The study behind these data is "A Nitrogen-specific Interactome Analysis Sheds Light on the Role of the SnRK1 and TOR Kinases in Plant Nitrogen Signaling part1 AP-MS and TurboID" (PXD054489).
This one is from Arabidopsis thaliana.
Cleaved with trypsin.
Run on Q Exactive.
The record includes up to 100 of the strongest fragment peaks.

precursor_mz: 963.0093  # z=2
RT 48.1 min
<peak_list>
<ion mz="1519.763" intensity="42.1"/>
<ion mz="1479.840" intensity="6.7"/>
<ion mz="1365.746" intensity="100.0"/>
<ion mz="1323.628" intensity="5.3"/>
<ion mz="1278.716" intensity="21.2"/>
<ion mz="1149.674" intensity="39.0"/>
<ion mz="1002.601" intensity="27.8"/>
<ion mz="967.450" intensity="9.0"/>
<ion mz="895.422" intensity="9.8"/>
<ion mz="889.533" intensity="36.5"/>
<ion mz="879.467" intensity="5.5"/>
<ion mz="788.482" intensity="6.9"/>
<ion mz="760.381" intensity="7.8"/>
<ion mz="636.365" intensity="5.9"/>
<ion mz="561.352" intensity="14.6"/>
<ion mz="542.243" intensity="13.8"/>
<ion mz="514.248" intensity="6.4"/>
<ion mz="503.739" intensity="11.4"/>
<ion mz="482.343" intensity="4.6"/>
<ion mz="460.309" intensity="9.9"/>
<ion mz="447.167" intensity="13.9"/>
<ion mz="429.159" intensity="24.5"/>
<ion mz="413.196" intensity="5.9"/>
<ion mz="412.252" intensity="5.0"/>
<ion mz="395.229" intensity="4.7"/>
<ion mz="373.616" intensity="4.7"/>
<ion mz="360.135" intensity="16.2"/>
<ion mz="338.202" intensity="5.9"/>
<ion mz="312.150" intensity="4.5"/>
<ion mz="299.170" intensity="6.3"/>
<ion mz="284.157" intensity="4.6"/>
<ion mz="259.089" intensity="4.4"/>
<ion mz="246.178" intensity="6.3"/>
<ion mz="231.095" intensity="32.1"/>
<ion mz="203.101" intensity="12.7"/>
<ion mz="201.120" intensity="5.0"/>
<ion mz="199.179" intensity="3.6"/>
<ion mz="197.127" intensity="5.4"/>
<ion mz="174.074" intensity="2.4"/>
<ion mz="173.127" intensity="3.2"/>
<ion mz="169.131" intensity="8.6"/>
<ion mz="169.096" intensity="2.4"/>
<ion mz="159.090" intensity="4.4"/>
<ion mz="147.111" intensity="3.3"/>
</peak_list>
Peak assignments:
y(1) +K 147.11
y(2) +V 246.18
y(4) +TL 460.31
y(5) +T 561.35
y(7) +QV 788.48
y(8) +T 889.53
y(9) +L 1002.60
y(10) +F 1149.67
y(11) +E 1278.72
y(12) +S 1365.75
b(2) +TE 231.10
b(3) +E 360.14
b(4) +S 447.17
b(4)-H2O 429.16
b(5)-H2O 542.24
a(2) 203.10
SI-CO internal 173.13
SI internal 201.12
EE internal 259.09
Sequence: TEESISEFLTQVTTLVK, 0.99
PTMs: none
Formula: C85H141N19O31
Precursor error: -0.0 ppm
Intensity explained: 68%
Cleavages seen: 13 of 16
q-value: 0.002
Specificity: one end was not made by the enzyme